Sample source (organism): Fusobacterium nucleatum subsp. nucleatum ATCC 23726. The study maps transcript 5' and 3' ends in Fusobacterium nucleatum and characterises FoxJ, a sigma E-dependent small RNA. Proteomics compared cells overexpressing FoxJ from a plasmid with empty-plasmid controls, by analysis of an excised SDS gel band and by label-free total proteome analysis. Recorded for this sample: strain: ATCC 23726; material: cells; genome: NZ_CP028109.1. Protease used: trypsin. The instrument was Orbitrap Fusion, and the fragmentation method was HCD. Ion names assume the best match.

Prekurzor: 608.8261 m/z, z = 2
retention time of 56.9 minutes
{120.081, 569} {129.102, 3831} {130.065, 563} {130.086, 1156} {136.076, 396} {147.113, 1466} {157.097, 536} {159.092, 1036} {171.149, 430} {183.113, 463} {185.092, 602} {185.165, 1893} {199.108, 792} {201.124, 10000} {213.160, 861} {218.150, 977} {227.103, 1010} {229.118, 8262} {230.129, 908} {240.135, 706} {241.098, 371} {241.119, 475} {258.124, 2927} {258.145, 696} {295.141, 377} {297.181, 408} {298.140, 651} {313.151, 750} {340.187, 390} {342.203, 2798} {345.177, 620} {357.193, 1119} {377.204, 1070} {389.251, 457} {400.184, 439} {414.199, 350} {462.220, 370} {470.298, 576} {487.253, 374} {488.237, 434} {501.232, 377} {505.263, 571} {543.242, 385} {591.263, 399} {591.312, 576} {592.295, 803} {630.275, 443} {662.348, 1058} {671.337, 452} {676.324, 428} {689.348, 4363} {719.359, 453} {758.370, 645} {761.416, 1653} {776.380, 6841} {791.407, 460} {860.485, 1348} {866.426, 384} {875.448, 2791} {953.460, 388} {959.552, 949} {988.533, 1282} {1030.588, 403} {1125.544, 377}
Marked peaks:
m/z 201.124: a2
m/z 229.118: b2
m/z 776.380: y7
m/z 689.348: y6
m/z 129.102: y1-H2O
m/z 342.203: b3
m/z 875.448: y8
m/z 185.165: int. LV-CO
m/z 147.113: y1
m/z 988.533: y9
m/z 130.086: y1-NH3
m/z 377.204: y3
m/z 213.160: int. LV
m/z 592.295: y5
m/z 313.151: int. PSQ
m/z 258.145: y2-H2O
m/z 758.370: y7-H2O
m/z 345.177: y6 2+
m/z 185.092: int. SP
m/z 505.263: y4
m/z 157.097: int. SP-CO
m/z 671.337: y6-H2O
m/z 400.184: int. SPSQ
m/z 488.237: y4-NH3
m/z 543.242: int. PSQTE
m/z 295.141: int. PSQ-H2O
m/z 487.253: y4-H2O
m/z 414.199: int. PSQT
Call: DILVSPSQTEK
Certainty: secure
Calculated monoisotopic mass: 1215.6347 Da; Error: +2.4 ppm; Matched intensity: 68%; Backbone bonds with an ion: 8 of 10; Taxon: Fusobacterium nucleatum; Neutral mass: 1215.638 Da; Residues the ladder does not order: D1-I2, T9-E10
Likely co-fragmented peptide: KEVLPEATSFKEDEAK, 3+, precursor 607.65. Ions: y2 218.150, y4 462.220, b4 470.298, y5 591.263, y6 719.359, y7 866.426, y8 953.460, y10 1125.544